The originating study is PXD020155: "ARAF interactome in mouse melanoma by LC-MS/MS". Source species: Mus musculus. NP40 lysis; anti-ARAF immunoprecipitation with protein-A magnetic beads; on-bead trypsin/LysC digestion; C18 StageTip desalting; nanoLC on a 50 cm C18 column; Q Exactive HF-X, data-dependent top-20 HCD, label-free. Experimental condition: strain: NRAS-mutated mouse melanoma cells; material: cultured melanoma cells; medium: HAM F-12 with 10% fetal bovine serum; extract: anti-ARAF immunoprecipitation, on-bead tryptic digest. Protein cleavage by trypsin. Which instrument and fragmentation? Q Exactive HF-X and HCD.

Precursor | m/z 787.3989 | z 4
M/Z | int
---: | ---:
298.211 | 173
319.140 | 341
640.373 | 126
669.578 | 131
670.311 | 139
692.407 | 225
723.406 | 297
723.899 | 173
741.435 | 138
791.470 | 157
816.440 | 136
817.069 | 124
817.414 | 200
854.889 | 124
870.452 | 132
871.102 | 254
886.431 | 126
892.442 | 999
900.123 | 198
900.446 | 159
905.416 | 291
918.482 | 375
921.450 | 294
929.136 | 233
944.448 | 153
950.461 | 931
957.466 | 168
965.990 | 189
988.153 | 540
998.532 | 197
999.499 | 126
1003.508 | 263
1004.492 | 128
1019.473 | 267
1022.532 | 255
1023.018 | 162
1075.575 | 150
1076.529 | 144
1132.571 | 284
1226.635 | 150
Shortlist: {"ALLSSPEGEEKATSDADLKEHM[Oxidation]VGIIFSR": 0.90}
PTMs: oxidation on M22 | Formula: C135H220N36O48S | Mass error: +2.0 ppm | Explained intensity: 44% | Bond coverage: 11 of 28 | Observed mass: 3145.566 Da | Stretches of unproven order: A1-L2, P6-E7, G8-K11, A12-D15, A16-D17, L18-E20, H21-M22, G24-R29
What each peak is: {"y6": 692.41, "y7 +V": 791.47, "y9 +HM[Oxidation]": 1075.58, "y12++ +LKE": 723.41, "y14++ +AD": 816.44, "y18++": 1003.51, "y22+++": 817.07, "y24+++ +PE": 892.44, "y25+++ +S": 921.45, "y26+++ +S": 950.46, "y27+++ +L": 988.15, "b3 +ALL": 298.21}